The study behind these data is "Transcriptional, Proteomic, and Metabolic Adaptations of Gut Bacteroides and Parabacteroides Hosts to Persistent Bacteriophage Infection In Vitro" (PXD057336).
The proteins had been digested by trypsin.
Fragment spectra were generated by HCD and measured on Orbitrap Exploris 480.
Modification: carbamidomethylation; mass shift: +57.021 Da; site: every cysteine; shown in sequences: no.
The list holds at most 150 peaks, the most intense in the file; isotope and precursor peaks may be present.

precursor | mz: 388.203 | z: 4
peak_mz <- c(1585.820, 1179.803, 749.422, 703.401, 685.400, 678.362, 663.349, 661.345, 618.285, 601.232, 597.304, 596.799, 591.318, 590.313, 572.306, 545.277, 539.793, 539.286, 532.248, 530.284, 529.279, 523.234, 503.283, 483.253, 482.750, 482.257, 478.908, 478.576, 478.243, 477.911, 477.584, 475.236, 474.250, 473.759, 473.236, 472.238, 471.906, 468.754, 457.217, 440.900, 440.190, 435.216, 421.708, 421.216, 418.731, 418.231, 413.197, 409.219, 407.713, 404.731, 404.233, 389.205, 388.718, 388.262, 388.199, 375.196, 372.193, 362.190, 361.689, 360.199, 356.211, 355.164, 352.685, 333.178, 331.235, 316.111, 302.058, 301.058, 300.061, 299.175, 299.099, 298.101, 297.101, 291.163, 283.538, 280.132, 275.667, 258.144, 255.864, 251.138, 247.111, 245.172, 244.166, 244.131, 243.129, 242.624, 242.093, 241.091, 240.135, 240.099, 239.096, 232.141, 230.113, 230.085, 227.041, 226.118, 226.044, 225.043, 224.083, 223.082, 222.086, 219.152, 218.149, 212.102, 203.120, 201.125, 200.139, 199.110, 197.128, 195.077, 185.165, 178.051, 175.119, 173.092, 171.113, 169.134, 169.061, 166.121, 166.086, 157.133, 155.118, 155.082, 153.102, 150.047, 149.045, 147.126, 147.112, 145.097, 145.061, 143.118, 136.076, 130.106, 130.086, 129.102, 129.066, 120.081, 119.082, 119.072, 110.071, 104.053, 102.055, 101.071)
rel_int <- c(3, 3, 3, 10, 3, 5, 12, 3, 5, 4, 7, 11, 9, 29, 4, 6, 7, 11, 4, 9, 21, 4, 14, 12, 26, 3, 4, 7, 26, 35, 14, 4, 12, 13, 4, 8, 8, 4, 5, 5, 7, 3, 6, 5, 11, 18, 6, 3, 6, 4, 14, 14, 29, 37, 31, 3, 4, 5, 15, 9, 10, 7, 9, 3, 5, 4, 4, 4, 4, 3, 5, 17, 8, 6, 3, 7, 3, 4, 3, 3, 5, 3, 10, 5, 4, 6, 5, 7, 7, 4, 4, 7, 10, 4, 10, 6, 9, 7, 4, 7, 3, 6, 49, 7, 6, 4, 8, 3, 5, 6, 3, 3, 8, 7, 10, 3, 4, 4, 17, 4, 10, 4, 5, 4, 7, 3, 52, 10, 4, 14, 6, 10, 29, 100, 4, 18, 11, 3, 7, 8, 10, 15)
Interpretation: TQKDMDKLSN[+0.9840]GLAK
Match confidence: 0.98
Runners-up: none
Molecular formula: C64H112N18O24S
Matched intensity: 31%
Bonds covered: 10 of 13
Observed mass: 1548.783 Da
Residues the ladder does not order: T1-Q2, D6-K7, N10-G11
Annotation: 147.112: y1 +K, 218.149: y2 +A, 331.235: y3 +L, 166.121: y3++, 503.283: y5 +N[+0.9840]G, 590.313: y6 +S, 703.401: y7 +L, 473.759: y9++ +DK, 539.286: y10++ +M, 596.799: y11++ +D, 440.900: y12+++ +K, 230.113: b2 +TQ, 129.102: y1-H2O, 130.086: y1-NH3, 200.139: y2-H2O, 201.125: y2-NH3, 572.306: y6-H2O, 685.400: y7-H2O, 212.102: b2-H2O, 101.071: immonium Q, 104.053: immonium M, 130.106: y1-H2O iso1, 219.152: y2 iso1, 591.318: y6 iso1, 597.304: y11++ iso1